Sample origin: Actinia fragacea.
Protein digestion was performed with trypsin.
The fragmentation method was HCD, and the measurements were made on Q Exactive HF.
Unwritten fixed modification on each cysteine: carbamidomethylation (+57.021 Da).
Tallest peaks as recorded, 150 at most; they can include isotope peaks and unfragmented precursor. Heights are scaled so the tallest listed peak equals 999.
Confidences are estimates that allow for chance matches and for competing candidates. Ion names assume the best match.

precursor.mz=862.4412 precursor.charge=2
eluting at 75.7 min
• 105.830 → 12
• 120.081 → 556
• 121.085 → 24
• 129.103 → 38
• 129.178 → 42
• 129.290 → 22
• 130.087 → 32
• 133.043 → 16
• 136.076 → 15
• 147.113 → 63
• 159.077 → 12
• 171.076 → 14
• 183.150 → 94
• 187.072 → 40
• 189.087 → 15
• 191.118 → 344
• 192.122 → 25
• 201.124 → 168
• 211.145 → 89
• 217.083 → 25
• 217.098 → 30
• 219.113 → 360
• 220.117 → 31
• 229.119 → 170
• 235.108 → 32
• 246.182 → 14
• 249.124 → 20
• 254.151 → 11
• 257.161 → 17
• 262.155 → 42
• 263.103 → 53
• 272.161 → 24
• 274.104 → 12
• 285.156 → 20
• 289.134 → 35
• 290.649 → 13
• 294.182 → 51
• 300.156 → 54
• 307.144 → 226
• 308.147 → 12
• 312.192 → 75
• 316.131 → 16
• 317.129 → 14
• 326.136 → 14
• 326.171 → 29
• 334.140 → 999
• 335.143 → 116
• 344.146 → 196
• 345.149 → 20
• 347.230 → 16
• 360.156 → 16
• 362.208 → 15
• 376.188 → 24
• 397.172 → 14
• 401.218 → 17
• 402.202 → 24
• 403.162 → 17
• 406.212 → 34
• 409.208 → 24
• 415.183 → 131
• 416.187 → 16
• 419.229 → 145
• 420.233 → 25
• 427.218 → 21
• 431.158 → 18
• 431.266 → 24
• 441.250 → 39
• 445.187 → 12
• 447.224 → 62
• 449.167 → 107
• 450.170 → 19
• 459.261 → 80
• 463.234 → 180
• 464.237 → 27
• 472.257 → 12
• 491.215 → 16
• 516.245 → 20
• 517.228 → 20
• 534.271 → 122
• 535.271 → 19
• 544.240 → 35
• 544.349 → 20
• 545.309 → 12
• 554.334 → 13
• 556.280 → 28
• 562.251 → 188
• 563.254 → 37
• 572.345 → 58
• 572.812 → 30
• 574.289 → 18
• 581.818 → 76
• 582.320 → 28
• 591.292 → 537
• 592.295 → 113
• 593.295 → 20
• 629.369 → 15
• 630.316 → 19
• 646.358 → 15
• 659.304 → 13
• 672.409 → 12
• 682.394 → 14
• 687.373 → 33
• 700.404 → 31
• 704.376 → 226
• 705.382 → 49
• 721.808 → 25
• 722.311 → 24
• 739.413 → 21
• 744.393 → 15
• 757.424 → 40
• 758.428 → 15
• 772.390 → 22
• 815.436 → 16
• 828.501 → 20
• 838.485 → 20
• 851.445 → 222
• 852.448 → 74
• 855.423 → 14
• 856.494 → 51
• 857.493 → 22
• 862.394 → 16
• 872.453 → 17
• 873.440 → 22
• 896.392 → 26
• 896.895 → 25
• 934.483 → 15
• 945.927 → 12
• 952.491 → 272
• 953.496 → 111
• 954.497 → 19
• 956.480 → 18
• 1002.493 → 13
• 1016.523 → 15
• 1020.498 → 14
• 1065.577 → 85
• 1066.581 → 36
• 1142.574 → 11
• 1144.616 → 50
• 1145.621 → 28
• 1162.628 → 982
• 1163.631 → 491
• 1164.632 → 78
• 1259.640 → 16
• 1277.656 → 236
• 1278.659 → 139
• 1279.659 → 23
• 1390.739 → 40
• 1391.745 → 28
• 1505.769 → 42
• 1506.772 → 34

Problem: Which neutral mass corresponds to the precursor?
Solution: 1722.868 Da = 2 × (m/z − 1.00728).

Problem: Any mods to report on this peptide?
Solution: Yes, specifically deamidation on N5.

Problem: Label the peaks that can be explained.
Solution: 120.081 Imm-F, 121.085 Imm-F iso1, 129.103 y1-H2O, 130.087 y1-NH3, 133.043 Imm-C(cam), 147.113 y1, 159.077 internal-AD-CO, 183.150 internal-PL-CO, 187.072 internal-AD, 191.118 a2, 192.122 a2 iso1, 201.124 internal-DL-CO, 211.145 internal-PL, 219.113 b2, 220.117 b2 iso1, 229.119 internal-DL, 249.124 internal-TF, 285.156 internal-GAGV, 289.134 y2-H2O, 294.182 internal-PLT-H2O, 300.156 internal-ADL, 307.144 y2, 308.147 y2 iso1, 312.192 internal-PLT, 316.131 b3-H2O, 317.129 internal-GVC, 326.171 internal-LN[Deamidated]P, 334.140 b3, 335.143 b3 iso1, 344.146 internal-DLN[Deamidated], 345.149 internal-DLN[Deamidated] iso1, 362.208 internal-LTF, 406.212 y3, 415.183 internal-ADLN[Deamidated], 416.187 internal-ADLN[Deamidated] iso1, 419.229 a4, 420.233 a4 iso1, 427.218 internal-N[Deamidated]PLT, 447.224 b4, 459.261 internal-PLTF, 463.234 y4, 464.237 y4 iso1, 534.271 y5, 535.271 y5 iso1, 544.240 b5-H2O, 562.251 b5, 563.254 b5 iso1, 572.345 internal-PLTFI, 572.812 y11-H2O²⁺, 581.818 y11²⁺, 582.320 y11²⁺ iso1, 591.292 y6, 592.295 y6 iso1, 593.295 y6 iso2, 629.369 internal-PLTFIG, 659.304 b6, 704.376 y7, 705.382 y7 iso1, 744.393 a7, 772.390 b7, 851.445 y8, 852.448 y8 iso1, 855.423 b8-H2O, 873.440 b8, 934.483 y9-H2O, 952.491 y9, 953.496 y9 iso1, 954.497 y9 iso2, 1002.493 b9-H2O, 1020.498 b9, 1065.577 y10, 1066.581 y10 iso1, 1144.616 y11-H2O, 1145.621 y11-H2O iso1, 1162.628 y11, 1163.631 y11 iso1, 1164.632 y11 iso2, 1259.640 y12-H2O, 1277.656 y12, 1278.659 y12 iso1, 1279.659 y12 iso2, 1390.739 y13, 1391.745 y13 iso1, 1505.769 y14, 1506.772 y14 iso1

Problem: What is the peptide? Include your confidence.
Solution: FADLN[Deamidated]PLTFIGAGVCK, confident

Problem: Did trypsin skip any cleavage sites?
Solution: There are none.

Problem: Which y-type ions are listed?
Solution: y1, y2, y3, y4, y5, y6, y7, y8, y9, y10, y11, y12, y13 and y14.